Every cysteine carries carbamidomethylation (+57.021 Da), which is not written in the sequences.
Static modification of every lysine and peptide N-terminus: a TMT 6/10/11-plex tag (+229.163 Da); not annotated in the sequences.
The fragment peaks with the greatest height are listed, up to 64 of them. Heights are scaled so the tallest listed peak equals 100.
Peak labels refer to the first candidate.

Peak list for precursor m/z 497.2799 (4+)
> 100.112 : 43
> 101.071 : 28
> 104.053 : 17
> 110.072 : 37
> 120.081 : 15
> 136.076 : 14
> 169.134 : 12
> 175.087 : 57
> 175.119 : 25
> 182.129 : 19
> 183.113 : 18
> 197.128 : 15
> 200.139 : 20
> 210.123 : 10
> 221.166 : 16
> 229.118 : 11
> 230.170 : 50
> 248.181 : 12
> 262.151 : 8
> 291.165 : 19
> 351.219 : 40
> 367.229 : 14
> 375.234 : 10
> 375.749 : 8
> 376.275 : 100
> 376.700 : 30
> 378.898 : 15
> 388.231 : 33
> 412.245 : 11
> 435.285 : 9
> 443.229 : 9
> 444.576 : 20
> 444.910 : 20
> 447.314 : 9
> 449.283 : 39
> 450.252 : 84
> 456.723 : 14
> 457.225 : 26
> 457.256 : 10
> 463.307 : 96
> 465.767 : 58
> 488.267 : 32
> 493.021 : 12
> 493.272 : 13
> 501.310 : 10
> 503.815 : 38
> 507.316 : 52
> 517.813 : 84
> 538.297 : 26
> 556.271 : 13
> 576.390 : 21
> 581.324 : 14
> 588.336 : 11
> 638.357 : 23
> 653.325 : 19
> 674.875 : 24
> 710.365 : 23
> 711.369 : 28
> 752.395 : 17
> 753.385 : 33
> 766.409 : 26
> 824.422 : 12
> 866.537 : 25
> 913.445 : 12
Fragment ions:
376.28: y1
507.32: y2
638.36: y3
753.39: y4
824.42: y5
375.75: b2^2
449.28: b3^2
517.81: b4^2
388.23: b5^3
674.88: b7^2
450.25: b7^3
493.02: parent-NH3^4
101.07: immonium Q
104.05: immonium M
110.07: immonium H
120.08: immonium F
136.08: immonium Y
230.17: intact tag
493.27: parent-NH3^4 iso1
Interpretation: KYFHQADMMK (prob. 0.99)
Cleavages seen: 8 of 9
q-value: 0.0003
Protein: Small ribosomal subunit protein uS4 (rpsD, A0A6P1ZCP6)
Protein positions: 76-85
Precursor neutral mass: 1985.090 Da
Stretches of unproven order: K1-Y2

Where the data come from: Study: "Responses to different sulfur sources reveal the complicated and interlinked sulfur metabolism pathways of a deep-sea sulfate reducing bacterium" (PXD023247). Sample from Oceanidesulfovibrio marinus. Sample conditions: run type: fraction series; strain: CS1; material: cells. The proteins underwent trypsin digestion. Instrument used: Q Exactive Plus. Fragmentation used: HCD.